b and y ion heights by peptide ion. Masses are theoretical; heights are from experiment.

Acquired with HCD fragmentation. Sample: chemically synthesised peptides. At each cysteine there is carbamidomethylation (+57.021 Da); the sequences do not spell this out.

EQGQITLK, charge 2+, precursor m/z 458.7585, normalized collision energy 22
x=147.1128 y=26 "y1", x=258.1085 y=9 "b2", x=260.1969 y=22 "y2", x=330.2080 y=2 "y6^2", x=361.2445 y=66 "y3", x=394.2372 y=2 "y7^2", x=474.3286 y=63 "y4", x=602.3872 y=10 "y5"
x=659.4086 y=100 "y6", x=787.4672 y=2 "y7"

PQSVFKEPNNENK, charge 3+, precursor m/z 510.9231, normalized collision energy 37
x=147.1128 y=22 "y1", x=226.1186 y=80 "b2", x=261.1557 y=34 "y2", x=313.1506 y=33 "b3", x=358.1721 y=18 "y6^2", x=390.1983 y=6 "y3", x=408.7162 y=4 "b7^2", x=412.2191 y=22 "b4"
x=486.7409 y=5 "y8^2", x=504.2412 y=17 "y4", x=514.2640 y=6 "b9^2", x=559.2875 y=8 "b5", x=560.2751 y=9 "y9^2", x=609.8093 y=1 "y10^2", x=618.2842 y=26 "y5", x=653.3253 y=5 "y11^2"
x=687.3824 y=2 "b6", x=715.3369 y=100 "y6", x=717.3546 y=5 "y12^2", x=816.4250 y=2 "b7", x=844.3795 y=21 "y7", x=972.4745 y=13 "y8", x=1027.5208 y=2 "b9", x=1119.5430 y=9 "y9"
x=1218.6113 y=2 "y10"

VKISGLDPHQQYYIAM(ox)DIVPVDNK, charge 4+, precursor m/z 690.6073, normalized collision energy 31
x=131.0815 y=1 "y2^2", x=147.1128 y=5 "y1", x=228.1707 y=10 "b2", x=261.1557 y=16 "y2", x=286.6556 y=18 "y5^2", x=336.1898 y=3 "y6^2", x=341.2547 y=5 "b3", x=357.2133 y=4 "b7^2"
x=376.1827 y=11 "y3", x=428.2867 y=1 "b4", x=475.2511 y=5 "y4", x=523.7630 y=2 "y9^2", x=559.2816 y=1 "y10^2", x=572.3038 y=100 "y5", x=598.3923 y=2 "b6", x=602.3276 y=7 "b11^2"
x=671.3723 y=41 "y6", x=683.8593 y=13 "b12^2", x=713.4192 y=27 "b7", x=765.3910 y=26 "b13^2", x=784.4564 y=5 "y7", x=821.9330 y=24 "b14^2", x=857.4516 y=21 "b15^2", x=899.4833 y=9 "y8"
x=930.9693 y=4 "b16^2", x=947.5309 y=1 "b9", x=988.4827 y=20 "b17^2", x=1045.0248 y=2 "b18^2", x=1046.5187 y=3 "y9", x=1117.5558 y=2 "y10", x=1366.7114 y=1 "b12"

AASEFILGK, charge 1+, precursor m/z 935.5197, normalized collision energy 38
x=143.0815 y=34 "b2", x=147.1128 y=29 "y1", x=204.1343 y=100 "y2", x=230.1135 y=43 "b3", x=317.2183 y=80 "y3", x=359.1561 y=56 "b4", x=430.3024 y=25 "y4", x=506.2245 y=47 "b5"
x=577.3708 y=8 "y5", x=619.3086 y=6 "b6"

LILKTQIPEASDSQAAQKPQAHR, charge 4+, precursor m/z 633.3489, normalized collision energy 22
x=227.1754 y=13 "b2", x=340.2595 y=2 "b3", x=349.2340 y=7 "b6^2", x=405.7760 y=12 "b7^2", x=454.3024 y=2 "b8^2", x=468.2621 y=3 "y8^2", x=475.2394 y=3 "y13^3", x=498.9185 y=2 "y14^3"
x=503.7807 y=4 "y9^2", x=518.8237 y=5 "b9^2", x=554.3422 y=4 "b10^2", x=567.8100 y=2 "y10^2", x=574.2836 y=100 "y16^3", x=597.8583 y=2 "b11^2", x=608.3263 y=3 "y5", x=611.3260 y=6 "y11^2"
x=611.9783 y=3 "y17^3", x=668.8395 y=6 "y12^2", x=697.4607 y=19 "b6", x=712.3555 y=16 "y13^2", x=731.0453 y=5 "y20^3", x=747.8740 y=17 "y14^2", x=768.7400 y=41 "y21^3", x=806.4347 y=4 "y22^3"
x=810.5447 y=39 "b7", x=812.3953 y=7 "y15^2", x=860.9217 y=49 "y16^2"

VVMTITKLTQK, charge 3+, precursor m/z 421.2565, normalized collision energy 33
x=147.1128 y=100 "y1", x=199.1441 y=34 "b2", x=275.1714 y=4 "y2", x=359.7265 y=9 "y6^2", x=376.2191 y=23 "y3", x=416.2686 y=23 "y7^2", x=466.7924 y=63 "y8^2", x=489.3031 y=25 "y4"
x=532.3126 y=75 "y9^2", x=581.8469 y=23 "y10^2", x=617.3981 y=22 "y5", x=718.4457 y=76 "y6", x=831.5298 y=38 "y7", x=932.5775 y=40 "y8"

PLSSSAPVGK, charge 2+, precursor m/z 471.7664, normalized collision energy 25
x=147.1128 y=5 "y1", x=204.1343 y=9 "y2", x=211.1441 y=47 "b2", x=298.1761 y=10 "b3", x=385.2082 y=3 "b4", x=400.2554 y=13 "y4", x=423.2400 y=1 "y9^2", x=543.2773 y=3 "b6"
x=558.3246 y=7 "y6", x=640.3301 y=1 "b7", x=645.3566 y=13 "y7", x=732.3887 y=100 "y8", x=739.3985 y=2 "b8", x=845.4727 y=23 "y9"

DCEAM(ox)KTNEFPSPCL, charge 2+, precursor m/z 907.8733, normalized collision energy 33
x=132.1019 y=1 "y1", x=276.0649 y=8 "b2", x=292.1326 y=28 "y2", x=389.1853 y=100 "y3", x=405.1075 y=7 "b3", x=476.1446 y=9 "b4", x=476.2173 y=7 "y4", x=548.2077 y=2 "b9^2"
x=573.2701 y=17 "y5", x=623.1800 y=4 "b5", x=720.3385 y=6 "y6", x=751.2750 y=1 "b6", x=852.3226 y=2 "b7", x=966.3655 y=1 "b8", x=1095.4081 y=4 "b9", x=1242.4766 y=3 "b10"
x=1339.6021 y=1 "y11", x=1426.5614 y=1 "b12"

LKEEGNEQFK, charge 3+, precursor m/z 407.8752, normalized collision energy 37
x=147.1128 y=99 "y1", x=242.1863 y=21 "b2", x=294.1812 y=100 "y2", x=371.2289 y=19 "b3", x=422.2398 y=13 "y3", x=426.1983 y=7 "y7^2", x=500.2715 y=4 "b4", x=538.2563 y=1 "b9^2"
x=551.2824 y=19 "y4", x=554.7671 y=2 "y9^2", x=557.2930 y=9 "b5", x=665.3253 y=5 "y5", x=722.3468 y=9 "y6", x=800.3785 y=4 "b7", x=851.3893 y=5 "y7", x=980.4319 y=5 "y8"

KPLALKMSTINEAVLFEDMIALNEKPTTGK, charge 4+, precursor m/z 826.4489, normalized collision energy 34
x=147.1128 y=7 "y1", x=204.1343 y=14 "y2", x=226.1550 y=12 "b2", x=254.1448 y=2 "y7^3", x=305.1819 y=16 "y3", x=339.2391 y=10 "b3", x=406.2296 y=6 "y4", x=410.2762 y=11 "b4"
x=437.7351 y=6 "y8^2", x=485.7914 y=3 "b9^2", x=494.2771 y=10 "y9^2", x=503.2824 y=100 "y5", x=523.3602 y=28 "b5", x=529.7957 y=13 "y10^2", x=542.3334 y=4 "b10^2", x=586.3377 y=7 "y11^2"
x=586.3392 y=7 "b16^3", x=599.3549 y=6 "b11^2", x=631.3774 y=23 "y6", x=651.4552 y=7 "b6", x=651.8579 y=6 "y12^2", x=663.8762 y=12 "b12^2", x=699.3947 y=38 "b13^2", x=709.3714 y=7 "y13^2"
x=748.9289 y=35 "b14^2", x=760.4199 y=14 "y7", x=773.8927 y=11 "y14^2", x=782.4957 y=5 "b7", x=805.4709 y=24 "b15^2", x=847.4269 y=22 "y15^2", x=869.5277 y=3 "b8", x=874.4629 y=40 "y8"
x=879.0051 y=7 "b16^2", x=903.9689 y=16 "y16^2", x=943.5264 y=3 "b17^2", x=953.5032 y=8 "y17^2", x=970.5754 y=7 "b9", x=987.5469 y=33 "y9", x=989.0217 y=7 "y18^2", x=1001.0399 y=16 "b18^2"
x=1053.5430 y=3 "y19^2", x=1058.5841 y=51 "y10", x=1066.5602 y=5 "b19^2", x=1083.6594 y=6 "b10", x=1110.5645 y=3 "y20^2", x=1171.6681 y=13 "y11", x=1197.7024 y=2 "b11", x=1302.7086 y=5 "y12"
x=1326.7450 y=2 "b12", x=1397.7821 y=4 "b13", x=1400.7531 y=2 "b25^2", x=1417.7356 y=7 "y13", x=1496.8505 y=3 "b14", x=1546.7781 y=5 "y14", x=1693.8466 y=4 "y15"